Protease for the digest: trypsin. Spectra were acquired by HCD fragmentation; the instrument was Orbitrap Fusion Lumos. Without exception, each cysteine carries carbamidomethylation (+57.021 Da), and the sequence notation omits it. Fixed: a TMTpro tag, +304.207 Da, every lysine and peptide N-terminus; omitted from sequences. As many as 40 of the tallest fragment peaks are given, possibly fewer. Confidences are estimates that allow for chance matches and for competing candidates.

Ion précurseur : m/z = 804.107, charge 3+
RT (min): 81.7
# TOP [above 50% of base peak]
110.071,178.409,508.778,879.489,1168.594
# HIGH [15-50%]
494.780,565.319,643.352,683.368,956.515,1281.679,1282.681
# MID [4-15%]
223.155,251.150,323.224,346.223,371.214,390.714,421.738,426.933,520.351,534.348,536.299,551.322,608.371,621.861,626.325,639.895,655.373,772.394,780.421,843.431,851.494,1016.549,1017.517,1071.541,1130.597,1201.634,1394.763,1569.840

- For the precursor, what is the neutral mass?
  Take the m/z, subtract 1.00728, multiply what remains by 3, and you get 2409.299 Da.

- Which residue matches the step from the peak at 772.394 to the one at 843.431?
  Spacing 71.037 -> alanine (A), residue mass 71.037.

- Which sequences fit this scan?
  SSGFPVHLLPDIAEPGSVAGR
Confidence in the match: firm, 99%
Other candidates: none

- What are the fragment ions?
  - y7, 643.352
- y8, 772.394
- y9, 843.431
- y10, 956.515
- y11, 1071.541
- y12, 1168.594
- y13, 1281.679
- y14, 1394.763
- b3, 536.299
- b4, 683.368
- b5, 780.421
- b6, 879.489
- b7, 1016.549
- b7^2, 508.778
- b8^2, 565.319
- b9^2, 621.861
- y7-NH3, 626.325
- a4, 655.373
- a6, 851.494
- int. HL-CO, 223.155
- int. HL, 251.150
- H immonium, 110.071
- y13 isotope, 1282.681

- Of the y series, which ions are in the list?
  y7, y8, y9, y10, y11, y12, y13 and y14.

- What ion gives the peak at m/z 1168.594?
  The peak at m/z 1168.594 is assigned to y12, which represents the last 12 residues (PDIAEPGSVAGR), charge 1+.

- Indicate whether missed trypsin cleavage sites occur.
  Count: 0.

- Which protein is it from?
  Sedoheptulokinase (SHPK, Q9UHJ6), residues 219 to 239.